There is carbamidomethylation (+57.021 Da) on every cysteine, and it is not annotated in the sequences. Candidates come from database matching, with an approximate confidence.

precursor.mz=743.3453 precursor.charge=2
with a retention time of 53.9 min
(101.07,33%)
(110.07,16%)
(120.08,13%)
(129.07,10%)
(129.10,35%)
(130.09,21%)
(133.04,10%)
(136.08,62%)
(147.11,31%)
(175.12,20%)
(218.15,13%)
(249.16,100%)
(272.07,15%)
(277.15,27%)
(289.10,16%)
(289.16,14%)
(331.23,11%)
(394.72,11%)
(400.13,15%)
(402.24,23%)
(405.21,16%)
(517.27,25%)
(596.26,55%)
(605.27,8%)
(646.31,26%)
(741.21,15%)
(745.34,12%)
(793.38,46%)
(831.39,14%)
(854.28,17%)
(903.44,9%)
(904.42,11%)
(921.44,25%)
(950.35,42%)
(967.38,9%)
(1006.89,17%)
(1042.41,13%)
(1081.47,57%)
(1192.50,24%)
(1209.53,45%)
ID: YIQCQFEDLNR, probability 0.99
Mods: only the fixed ones | Intensity explained: 67% | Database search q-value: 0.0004 | Protein's organism: Homo sapiens | Stretches of unproven order: Y1-I2
Marked peaks:
175.12: y1
289.16: y2
402.24: y3
517.27: y4
646.31: y5
793.38: y6
921.44: y7
1081.47: y8
1209.53: y9
605.27: y9^2
277.15: b2
405.21: b3
904.42: y7-17
1192.50: y9-17
596.26: y9-18^2
249.16: a2
289.10: int. QC
101.07: imm Q
120.08: imm F
133.04: imm C(cam)
136.08: imm Y

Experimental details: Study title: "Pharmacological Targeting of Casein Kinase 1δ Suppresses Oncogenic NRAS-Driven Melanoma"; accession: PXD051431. The analysed material came from Homo sapiens. Experimental condition: material: cells; treatment: bait: FLAG-S-USP46; extract: tandem affinity purification (anti-FLAG then S-protein). The enzyme used for digestion was trypsin. Peptides were fragmented with HCD and the spectra were recorded on Q Exactive.